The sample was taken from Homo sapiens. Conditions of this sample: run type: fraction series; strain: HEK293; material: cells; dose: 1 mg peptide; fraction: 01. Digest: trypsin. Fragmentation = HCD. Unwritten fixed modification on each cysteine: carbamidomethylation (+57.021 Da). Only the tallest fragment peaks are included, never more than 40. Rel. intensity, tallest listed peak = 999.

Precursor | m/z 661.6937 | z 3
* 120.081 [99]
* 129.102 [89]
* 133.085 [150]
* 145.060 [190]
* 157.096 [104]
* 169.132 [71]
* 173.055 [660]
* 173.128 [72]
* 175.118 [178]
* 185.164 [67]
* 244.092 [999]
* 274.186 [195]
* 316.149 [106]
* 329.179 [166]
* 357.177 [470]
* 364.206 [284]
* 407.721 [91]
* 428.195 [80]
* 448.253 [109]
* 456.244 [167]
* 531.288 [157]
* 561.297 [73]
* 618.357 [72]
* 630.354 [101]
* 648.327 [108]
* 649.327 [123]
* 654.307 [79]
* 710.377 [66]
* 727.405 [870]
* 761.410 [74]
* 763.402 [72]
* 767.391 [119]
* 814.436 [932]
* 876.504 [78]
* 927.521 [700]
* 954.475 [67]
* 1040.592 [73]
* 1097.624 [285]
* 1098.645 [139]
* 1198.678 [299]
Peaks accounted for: 145.060 a(1), 173.055 b(1), 175.118 y(1), 244.092 b(2), 274.186 y(2), 316.149 int(VDT), 329.179 a(3), 357.177 b(3), 364.206 y(6)^2, 407.721 y(7)^2, 456.244 b(4), 531.288 y(4), 630.354 y(5), 654.307 b(6)-18, 710.377 y(6)-17, 727.405 y(6), 767.391 b(7)-18, 814.436 y(7), 927.521 y(8), 1097.624 y(10), 1198.678 y(11)
Assignment: [Carbamyl]-EALVDTLTGILSPVQEVR
ID confidence: 0.99
Elemental formula: C86H147N23O30
Share of listed intensity explained: 81%
From protein: Importin-9 (IPO9, Q96P70)
Protein positions: 23-40
Species: Homo sapiens
Order taken from the database: D5-L7, G9-I10, Q15-E16